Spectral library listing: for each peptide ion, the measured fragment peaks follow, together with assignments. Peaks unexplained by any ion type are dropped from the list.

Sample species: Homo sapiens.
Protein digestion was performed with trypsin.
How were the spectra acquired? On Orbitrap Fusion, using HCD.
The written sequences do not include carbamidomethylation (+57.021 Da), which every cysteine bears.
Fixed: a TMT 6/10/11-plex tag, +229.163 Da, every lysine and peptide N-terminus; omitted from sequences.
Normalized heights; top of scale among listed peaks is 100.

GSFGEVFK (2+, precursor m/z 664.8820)
120.08 4 Imm-F
230.17 100 tag ion
259.20 10 a1
287.19 13 b1
346.23 12 a2
374.22 22 b2
376.28 37 y1
493.29 13 a3
521.29 10 b3
523.34 34 y2
578.31 12 b4
622.41 24 y3
679.36 26 a5
707.35 60 b5
751.45 4 y4
778.43 15 a6
806.42 38 b6
808.47 19 y5
925.49 4 a7
953.49 13 b7
1042.57 10 y7
Chance of being right: 0.99

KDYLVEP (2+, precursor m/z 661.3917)
136.08 4 Imm-Y
227.10 32 y2-H2O
230.17 27 tag ion
489.80 100 b4^2
539.34 49 b5^2
587.42 3 b1
603.86 34 b6^2
702.45 17 b2
837.52 4 a3
865.52 18 b3
950.61 11 a4
978.60 24 b4
1077.67 9 b5
Chance of being right: 0.95

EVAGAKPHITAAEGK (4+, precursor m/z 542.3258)
145.10 5 int. TA-CO
173.09 6 int. TA
207.12 20 int. PH-CO
230.17 29 tag ion
235.12 7 int. PH
359.21 8 b1
376.27 6 y1
416.92 20 b8^3
433.30 26 y2
454.61 4 b9^3
455.31 2 int. KP
458.28 7 b2
486.32 3 int. GAK
488.30 5 b10^3
507.82 100 b6^2
511.97 3 b11^3
529.32 4 b3
544.33 4 y3-H2O
556.35 7 b7^2
562.34 18 y3
586.34 10 b4
624.88 28 b8^2
633.38 19 y4
657.38 4 b5
681.41 2 b9^2
704.41 15 y5
731.94 2 b10^2
805.46 19 y6
918.53 2 y7
Chance of being right: 0.99

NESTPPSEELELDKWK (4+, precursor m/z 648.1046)
230.17 100 tag ion
344.21 10 b1
376.27 31 y1
460.31 27 y3^2
473.25 17 b2
517.82 10 y4^2
542.27 9 b3-H2O
560.29 31 b3
562.36 21 y2
574.36 21 y5^2
633.34 24 a4
638.89 27 y6^2
643.33 24 b4-H2O
661.33 53 b4
695.43 17 y7^2
759.95 16 y8^2
824.47 10 y9^2
867.99 18 y10^2
916.51 17 y11^2
Chance of being right: 0.99

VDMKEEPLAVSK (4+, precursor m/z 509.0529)
143.12 9 int. AV-CO
171.11 2 int. AV
183.15 7 int. PL-CO
211.14 3 int. PL
230.17 24 tag ion
241.08 3 int. EE-H2O
259.09 3 int. EE
281.69 1 y3^2
301.24 2 a1
329.24 5 b1
376.27 26 y1
444.27 12 b2
463.31 92 y2
466.78 32 b4^2
487.30 2 int. KE
531.31 51 b5^2
562.38 24 y3
575.30 2 b3
587.31 2 b6-NH3^2
595.83 100 b6^2
633.41 20 y4
644.35 26 b7^2
700.89 31 b8^2
736.42 7 b9^2
736.92 8 b9^2 iso1
746.50 2 y5
Chance of being right: 0.99

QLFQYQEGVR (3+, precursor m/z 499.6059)
120.08 100 Imm-F
136.08 54 Imm-Y
158.09 20 y1-NH3
175.12 51 y1
230.17 55 tag ion
285.65 3 y5-H2O^2
292.13 4 int. QY
330.23 10 a1
331.21 24 y3
358.23 71 b1
442.24 5 y4-H2O
443.32 12 a2
460.25 16 y4
471.31 68 b2
588.31 17 y5
590.38 7 a3
618.38 27 b3
718.44 4 a4
746.44 12 b4
751.37 23 y6
862.41 8 y7-NH3
879.43 5 y7
Chance of being right: 0.99